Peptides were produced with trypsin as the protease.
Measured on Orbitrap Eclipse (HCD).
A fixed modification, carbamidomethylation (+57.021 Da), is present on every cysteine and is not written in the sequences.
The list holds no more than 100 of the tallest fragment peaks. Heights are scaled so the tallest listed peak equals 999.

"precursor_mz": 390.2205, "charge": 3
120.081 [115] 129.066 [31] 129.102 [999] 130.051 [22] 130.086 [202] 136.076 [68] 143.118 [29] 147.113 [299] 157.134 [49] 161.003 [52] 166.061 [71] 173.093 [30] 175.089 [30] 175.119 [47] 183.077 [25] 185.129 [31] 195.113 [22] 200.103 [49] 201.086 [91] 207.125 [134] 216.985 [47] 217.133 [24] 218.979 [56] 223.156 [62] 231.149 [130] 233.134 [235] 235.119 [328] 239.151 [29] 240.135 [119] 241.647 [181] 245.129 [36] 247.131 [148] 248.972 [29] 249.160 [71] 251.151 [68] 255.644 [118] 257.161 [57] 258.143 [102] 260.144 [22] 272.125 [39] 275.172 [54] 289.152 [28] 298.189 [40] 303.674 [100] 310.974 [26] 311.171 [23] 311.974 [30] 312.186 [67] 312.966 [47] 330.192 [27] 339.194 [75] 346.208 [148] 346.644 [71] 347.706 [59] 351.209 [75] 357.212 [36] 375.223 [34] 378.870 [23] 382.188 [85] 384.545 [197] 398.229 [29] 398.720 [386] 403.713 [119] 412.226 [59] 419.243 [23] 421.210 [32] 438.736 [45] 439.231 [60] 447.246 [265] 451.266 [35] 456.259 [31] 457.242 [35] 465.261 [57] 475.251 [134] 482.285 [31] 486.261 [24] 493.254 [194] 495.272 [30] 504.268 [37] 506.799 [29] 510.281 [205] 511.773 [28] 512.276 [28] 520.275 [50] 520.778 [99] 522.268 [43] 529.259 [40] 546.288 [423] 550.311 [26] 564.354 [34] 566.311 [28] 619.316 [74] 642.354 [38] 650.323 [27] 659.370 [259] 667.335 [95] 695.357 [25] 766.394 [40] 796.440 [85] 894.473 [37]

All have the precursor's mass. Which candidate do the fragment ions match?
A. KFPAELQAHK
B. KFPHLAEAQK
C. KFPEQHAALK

B - KFPHLAEAQK. Matched b and y fragment ions: 6 for A, 18 for B and 6 for C.

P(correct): 99%
Fragment matches: 147.11 [y1]; 275.17 [y2]; 346.21 [y3]; 475.25 [y4]; 546.29 [y5]; 659.37 [y6]; 330.19 [y6++]; 796.44 [y7]; 398.72 [y7++]; 447.25 [y8++]; 520.78 [y9++]; 510.28 [b4]; 255.64 [b4++]; 312.19 [b5++]; 347.71 [b6++]; 412.23 [b7++]; 894.47 [b8]; 511.77 [b9++]; 129.10 [y1-H2O]; 130.09 [y1-NH3]; 257.16 [y2-H2O]; 258.14 [y2-NH3]; 457.24 [y4-H2O]; 529.26 [y5-NH3]; 642.35 [y6-NH3]; 493.25 [b4-NH3]; 247.13 [b4-NH3++]; 303.67 [b5-NH3++]; 339.19 [b6-NH3++]; 403.71 [b7-NH3++]; 438.74 [b8-H2O++]; 439.23 [b8-NH3++]; 482.29 [a4]; 384.55 [precursor-NH3+++]; 157.13 [internal LA-CO]; 173.09 [internal AE-CO]; 183.08 [internal AE-H2O]; 185.13 [internal LA]; 200.10 [internal AQ]; 201.09 [internal AE]; 207.13 [internal PH-CO]; 217.13 [internal FP-CO]; 223.16 [internal HL-CO]; 235.12 [internal PH]; 245.13 [internal FP]; 251.15 [internal HL]; 272.13 [internal AEA]; 382.19 [internal FPH]; 419.24 [internal PHLA]; 495.27 [internal FPHL]; 619.32 [internal PHLAEA]; 120.08 [imm(F)]; 512.28 [b9++ M+1]